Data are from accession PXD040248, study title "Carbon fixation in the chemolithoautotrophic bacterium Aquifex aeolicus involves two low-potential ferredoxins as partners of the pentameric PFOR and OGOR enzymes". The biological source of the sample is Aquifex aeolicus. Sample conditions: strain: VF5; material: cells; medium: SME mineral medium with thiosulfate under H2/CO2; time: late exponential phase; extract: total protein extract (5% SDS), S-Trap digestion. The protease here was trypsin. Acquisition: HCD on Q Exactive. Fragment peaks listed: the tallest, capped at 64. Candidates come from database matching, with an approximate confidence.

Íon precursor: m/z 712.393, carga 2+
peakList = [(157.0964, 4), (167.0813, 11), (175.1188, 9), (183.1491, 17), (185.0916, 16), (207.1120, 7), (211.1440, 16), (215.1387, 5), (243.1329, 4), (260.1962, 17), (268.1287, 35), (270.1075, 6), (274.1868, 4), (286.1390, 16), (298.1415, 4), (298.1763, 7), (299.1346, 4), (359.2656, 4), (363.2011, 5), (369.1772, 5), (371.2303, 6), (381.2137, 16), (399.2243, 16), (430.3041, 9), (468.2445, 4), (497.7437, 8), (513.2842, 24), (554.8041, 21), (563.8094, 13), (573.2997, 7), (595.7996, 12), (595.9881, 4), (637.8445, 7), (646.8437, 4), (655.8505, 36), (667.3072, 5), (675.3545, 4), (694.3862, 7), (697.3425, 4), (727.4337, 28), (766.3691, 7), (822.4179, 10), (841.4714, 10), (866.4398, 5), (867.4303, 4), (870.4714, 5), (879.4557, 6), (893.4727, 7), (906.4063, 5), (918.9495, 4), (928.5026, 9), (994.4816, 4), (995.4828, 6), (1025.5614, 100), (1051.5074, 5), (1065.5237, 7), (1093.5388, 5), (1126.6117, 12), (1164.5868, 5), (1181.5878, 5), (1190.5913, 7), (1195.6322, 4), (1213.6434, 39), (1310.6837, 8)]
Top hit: IPSTPSNPAEAVLK
Probability: 99%
Mods: none
Formula: C63H106N16O21
Calculated monoisotopic mass: 1422.7718 Da
Organism: Aquifex aeolicus
Precursor neutral mass: 1422.771 Da
Stretches of unproven order: P8-E10, L13-K14
Fragment matches:
1025.5614 y10
1213.6434 y12
655.8505 y13(2+)
268.1287 int(PST-H2O)
727.4337 y7
513.2842 y10(2+)
554.8041 y11-H2O(2+)
183.1491 a2
260.1962 y2
286.1390 int(PST)
211.1440 b2
381.2137 b4-H2O
185.0916 int(PS)
399.2243 b4
563.8094 y11(2+)
1126.6117 y11
167.0813 int(PS-H2O)
841.4714 y8
430.3041 y4
928.5026 y9
1310.6837 y13
1065.5237 b11
298.1763 b3
371.2303 a4
369.1772 int(PAEA)
1164.5868 b12
299.1346 int(PSN)
157.0964 int(PS-CO)
646.8437 y13-H2O(2+)
359.2656 y3
697.3425 b7
994.4816 b10
468.2445 int(PAEAV)
1195.6322 y12-H2O
298.1415 int(PAE)